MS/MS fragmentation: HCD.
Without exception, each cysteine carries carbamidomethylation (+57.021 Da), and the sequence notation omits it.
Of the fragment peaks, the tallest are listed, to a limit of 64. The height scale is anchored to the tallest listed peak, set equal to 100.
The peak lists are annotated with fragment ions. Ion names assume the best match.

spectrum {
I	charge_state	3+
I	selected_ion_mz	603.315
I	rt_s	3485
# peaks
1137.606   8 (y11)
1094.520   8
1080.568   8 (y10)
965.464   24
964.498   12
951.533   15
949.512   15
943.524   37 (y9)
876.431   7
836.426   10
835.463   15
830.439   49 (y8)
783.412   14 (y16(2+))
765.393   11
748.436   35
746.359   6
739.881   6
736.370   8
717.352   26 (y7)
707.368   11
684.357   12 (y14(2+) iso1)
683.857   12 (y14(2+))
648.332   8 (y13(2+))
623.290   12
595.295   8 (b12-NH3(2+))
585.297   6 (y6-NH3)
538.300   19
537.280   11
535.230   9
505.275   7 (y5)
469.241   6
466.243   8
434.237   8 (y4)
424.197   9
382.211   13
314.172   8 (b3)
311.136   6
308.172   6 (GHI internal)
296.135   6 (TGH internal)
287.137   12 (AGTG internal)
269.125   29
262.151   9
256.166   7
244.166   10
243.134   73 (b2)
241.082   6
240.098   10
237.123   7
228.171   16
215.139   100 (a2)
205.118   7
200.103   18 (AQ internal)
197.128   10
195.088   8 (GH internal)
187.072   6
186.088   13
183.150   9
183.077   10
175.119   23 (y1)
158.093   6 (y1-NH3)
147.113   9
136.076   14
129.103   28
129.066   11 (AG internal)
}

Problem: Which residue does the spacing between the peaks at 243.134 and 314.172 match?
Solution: The peaks are 71.038 apart, matching alanine (A) with residue mass 71.037.

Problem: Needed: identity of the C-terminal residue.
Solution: Arginine, symbol R.

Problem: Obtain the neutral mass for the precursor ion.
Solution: Multiplying (m/z − 1.00728) by 3 gives a neutral mass of 1806.923 Da.

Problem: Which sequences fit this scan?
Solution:
- LEAQAGTGHIIDPATSAR: 0.99

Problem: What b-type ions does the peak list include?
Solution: b2 and b3.

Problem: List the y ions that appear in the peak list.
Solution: y1, y4, y5, y7, y8, y9, y10, y11, y13, y14 and y16.